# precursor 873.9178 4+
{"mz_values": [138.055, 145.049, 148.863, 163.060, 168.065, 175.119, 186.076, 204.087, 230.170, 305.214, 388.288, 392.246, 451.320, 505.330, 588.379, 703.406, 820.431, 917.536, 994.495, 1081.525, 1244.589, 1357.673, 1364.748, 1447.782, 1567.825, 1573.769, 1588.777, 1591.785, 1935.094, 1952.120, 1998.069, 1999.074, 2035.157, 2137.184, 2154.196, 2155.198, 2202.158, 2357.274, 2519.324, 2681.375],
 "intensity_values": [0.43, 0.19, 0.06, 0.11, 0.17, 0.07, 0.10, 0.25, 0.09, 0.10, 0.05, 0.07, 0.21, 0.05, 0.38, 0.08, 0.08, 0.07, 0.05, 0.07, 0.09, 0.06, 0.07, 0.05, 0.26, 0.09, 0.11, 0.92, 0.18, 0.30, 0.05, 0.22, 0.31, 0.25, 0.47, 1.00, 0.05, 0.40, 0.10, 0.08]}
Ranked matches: {"[TMTpro]-REAFN[Glycan:HexNAc2Hex7]ITLDHK[TMTpro]": "90%"}
Mods: a TMTpro tag on the N-terminus, an N-glycan of composition HexNAc2Hex7 on N5 and a TMTpro tag on K11; Precursor error: -0.0 ppm; Intensity explained: 41%; Cleavages seen: 4 of 10; Protein match: Procollagen-lysine,2-oxoglutarate 5-dioxygenase 2 (Plod2, Q9R0B9); Residues: 205-215; Protein's organism: Mus musculus; Observed mass: 3491.642 Da; Stretches of unproven order: R1-I6, T7-L8
Assigned peaks:
Y1+ 2155.198
oxonium HexNAc fragment 138.055
y2+ 588.379
Y0+ 1952.120
oxonium HexNAc 204.087
y1+ 451.320
oxonium HexNAc-2H2O 168.065
oxonium HexNAc-H2O 186.076
intact tag 305.214
y3+ 703.406
b9+ 1364.748
y5+ 917.536

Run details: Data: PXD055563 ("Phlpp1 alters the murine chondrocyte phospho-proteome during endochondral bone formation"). Derived from Mus musculus. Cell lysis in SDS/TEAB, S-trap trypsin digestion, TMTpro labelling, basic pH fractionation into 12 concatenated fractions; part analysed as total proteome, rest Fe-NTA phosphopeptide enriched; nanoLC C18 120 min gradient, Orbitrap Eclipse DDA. Sample conditions: material: chondrocytes; extract: total protein (unenriched); fraction: 06. The peptides come from proteins digested with trypsin.